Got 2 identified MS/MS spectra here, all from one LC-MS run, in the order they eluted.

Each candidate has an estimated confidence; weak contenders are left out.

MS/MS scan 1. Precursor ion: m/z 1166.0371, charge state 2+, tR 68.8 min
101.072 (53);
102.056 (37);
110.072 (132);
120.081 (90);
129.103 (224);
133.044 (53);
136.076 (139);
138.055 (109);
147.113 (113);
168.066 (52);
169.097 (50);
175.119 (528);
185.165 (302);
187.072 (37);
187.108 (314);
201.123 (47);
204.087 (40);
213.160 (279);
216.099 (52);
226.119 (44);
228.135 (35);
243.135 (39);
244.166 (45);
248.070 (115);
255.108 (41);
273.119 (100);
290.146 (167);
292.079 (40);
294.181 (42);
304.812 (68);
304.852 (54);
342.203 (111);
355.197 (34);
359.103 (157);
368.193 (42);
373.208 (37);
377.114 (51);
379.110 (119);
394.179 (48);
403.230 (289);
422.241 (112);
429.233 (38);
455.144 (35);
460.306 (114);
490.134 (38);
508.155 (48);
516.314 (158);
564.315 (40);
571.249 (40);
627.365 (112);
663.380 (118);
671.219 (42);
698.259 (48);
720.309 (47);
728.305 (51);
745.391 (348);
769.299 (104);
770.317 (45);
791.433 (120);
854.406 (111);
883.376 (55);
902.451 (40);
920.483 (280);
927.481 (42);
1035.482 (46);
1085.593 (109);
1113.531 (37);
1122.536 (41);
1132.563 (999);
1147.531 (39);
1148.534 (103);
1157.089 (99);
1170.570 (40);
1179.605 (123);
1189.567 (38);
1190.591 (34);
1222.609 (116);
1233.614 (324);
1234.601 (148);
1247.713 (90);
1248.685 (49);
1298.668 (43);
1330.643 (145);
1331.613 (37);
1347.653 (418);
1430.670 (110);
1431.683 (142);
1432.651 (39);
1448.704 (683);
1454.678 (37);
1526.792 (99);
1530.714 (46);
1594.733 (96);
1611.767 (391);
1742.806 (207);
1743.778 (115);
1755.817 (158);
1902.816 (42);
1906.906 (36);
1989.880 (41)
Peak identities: 101.072: imm. Q, 102.056: imm. E, 120.081: imm. F, 133.044: imm. C(cam), 136.076: imm. Y, 175.119: y1, 185.165: a2, 213.160: b2, 216.099: int(TN), 243.135: int(IE), 248.070: int(SC(+57.02)), 273.119: y2-NH3, 290.146: y2, 292.079: int(C(+57.02)M), 342.203: b3, 359.103: int(ESC(+57.02)-H2O), 377.114: int(ESC(+57.02)), 379.110: int(SC(+57.02)M), 403.230: y3, 429.233: b4, 455.144: int(C(+57.02)MY), 508.155: int(ESC(+57.02)M), 516.314: y4, 571.249: b5-H2O, 663.380: y5, 720.309: b6, 883.376: b7, 920.483: y7, 1132.563: y9, 1233.614: y10, 1347.653: y11, 1431.683: y12-NH3, 1448.704: y12, 1594.733: y13-NH3, 1611.767: y13, 1742.806: y14, 1989.880: y16
Proposed sequence: VIESC(+57.02)MYTNTPDEQFILDR (99%)
Chemical formula: C100H155N25O35S2 | Precursor error: +1.6 ppm | Backbone bonds with an ion: 15 of 18 | Protein's organism: Homo sapiens

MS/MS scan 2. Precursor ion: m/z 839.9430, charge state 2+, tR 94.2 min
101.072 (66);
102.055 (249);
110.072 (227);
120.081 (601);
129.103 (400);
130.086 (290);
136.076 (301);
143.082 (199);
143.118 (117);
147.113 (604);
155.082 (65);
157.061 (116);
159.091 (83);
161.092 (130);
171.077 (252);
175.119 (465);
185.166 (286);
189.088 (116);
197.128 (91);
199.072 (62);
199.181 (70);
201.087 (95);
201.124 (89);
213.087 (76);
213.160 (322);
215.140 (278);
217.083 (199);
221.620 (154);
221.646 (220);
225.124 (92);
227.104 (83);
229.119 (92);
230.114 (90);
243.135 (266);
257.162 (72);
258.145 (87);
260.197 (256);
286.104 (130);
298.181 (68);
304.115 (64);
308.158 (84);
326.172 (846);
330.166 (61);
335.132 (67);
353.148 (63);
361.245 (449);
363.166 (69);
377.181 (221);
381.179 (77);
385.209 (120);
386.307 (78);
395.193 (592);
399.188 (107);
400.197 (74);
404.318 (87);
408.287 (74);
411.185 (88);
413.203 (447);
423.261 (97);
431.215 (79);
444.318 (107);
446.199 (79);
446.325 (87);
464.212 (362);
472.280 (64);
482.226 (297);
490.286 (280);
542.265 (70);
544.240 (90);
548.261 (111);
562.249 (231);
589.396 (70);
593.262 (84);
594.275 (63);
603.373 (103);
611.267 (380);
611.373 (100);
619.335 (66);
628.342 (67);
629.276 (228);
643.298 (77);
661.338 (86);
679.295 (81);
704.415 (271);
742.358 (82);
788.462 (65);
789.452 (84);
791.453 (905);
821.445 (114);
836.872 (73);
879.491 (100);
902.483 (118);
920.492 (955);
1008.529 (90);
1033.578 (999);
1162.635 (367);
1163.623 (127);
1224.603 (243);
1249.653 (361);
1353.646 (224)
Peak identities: 101.072: a1, 102.055: imm. E, 129.103: y1-H2O, 130.086: y1-NH3, 147.113: y1, 225.124: b2-NH3, 260.197: y2, 286.104: int(SSE-H2O), 304.115: int(SSE), 326.172: b3-NH3, 330.166: int(SEL), 361.245: y3, 413.203: b4-NH3, 431.215: int(LEST), 472.280: y4-H2O, 490.286: y4, 603.373: y5, 629.276: b6-NH3, 704.415: y6, 742.358: b7-NH3, 791.453: y7, 902.483: y8-H2O, 920.492: y8, 1033.578: y9, 1249.653: y11
Proposed sequence: QLTSSELESTLETLK (99%)
Chemical formula: C71H123N17O29 | Precursor error: +2.5 ppm | Backbone bonds with an ion: 10 of 14 | Protein's organism: Homo sapiens

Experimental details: Derived from Homo sapiens. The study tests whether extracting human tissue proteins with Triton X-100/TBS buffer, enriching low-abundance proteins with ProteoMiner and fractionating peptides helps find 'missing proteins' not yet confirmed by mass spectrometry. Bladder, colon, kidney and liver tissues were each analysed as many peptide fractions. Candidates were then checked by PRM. Fragmentation: HCD.